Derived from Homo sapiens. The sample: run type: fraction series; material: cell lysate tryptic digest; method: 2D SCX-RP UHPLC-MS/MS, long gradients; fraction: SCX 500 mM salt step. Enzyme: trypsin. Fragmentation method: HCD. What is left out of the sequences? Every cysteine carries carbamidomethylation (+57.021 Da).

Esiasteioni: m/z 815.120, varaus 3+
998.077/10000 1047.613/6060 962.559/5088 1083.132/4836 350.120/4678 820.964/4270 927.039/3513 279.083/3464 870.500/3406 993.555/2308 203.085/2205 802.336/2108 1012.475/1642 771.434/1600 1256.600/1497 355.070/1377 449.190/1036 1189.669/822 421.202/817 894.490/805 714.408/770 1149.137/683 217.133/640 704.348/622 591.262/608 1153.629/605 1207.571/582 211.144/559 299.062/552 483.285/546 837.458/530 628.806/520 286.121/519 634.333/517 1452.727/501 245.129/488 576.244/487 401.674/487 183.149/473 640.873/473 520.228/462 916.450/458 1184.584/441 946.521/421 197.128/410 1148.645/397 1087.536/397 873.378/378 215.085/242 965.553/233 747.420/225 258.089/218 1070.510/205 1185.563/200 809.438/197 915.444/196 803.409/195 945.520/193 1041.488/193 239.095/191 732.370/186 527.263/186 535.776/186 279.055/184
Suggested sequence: M[Oxidation]MAVAALVVNFSQPVAGRPSLLR - medium, 75%; MM[Oxidation]AVAALVVNFSQPVAGRPSLLR - very low, 20%
Localization is not certain.
Protein: Neurolysin, mitochondrial (NLN, Q9BYT8) | Taxon: Homo sapiens | Measured neutral mass: 2442.338 Da
Peak annotations for the leading candidate:
  197.13 int(PV)
  203.09 int(MA)
  215.09 b2-CH4SO+
  279.08 b2+
  286.12 b3-CH4SO+
  350.12 b3+
  449.19 b4+
  520.23 b5+
  527.26 b6-CH4SO+
  591.26 b6+
  640.87 y12++
  704.35 b7+
  714.41 y13++
  771.43 y14++
  803.41 b8+
  809.44 p-NH3+++
  820.96 y15++
  870.50 y16++
  927.04 y17++
  962.56 y18++
  998.08 y19++
  1047.61 y20++
  1083.13 y21++
  1148.65 y22++
  1149.14 y22++ isotope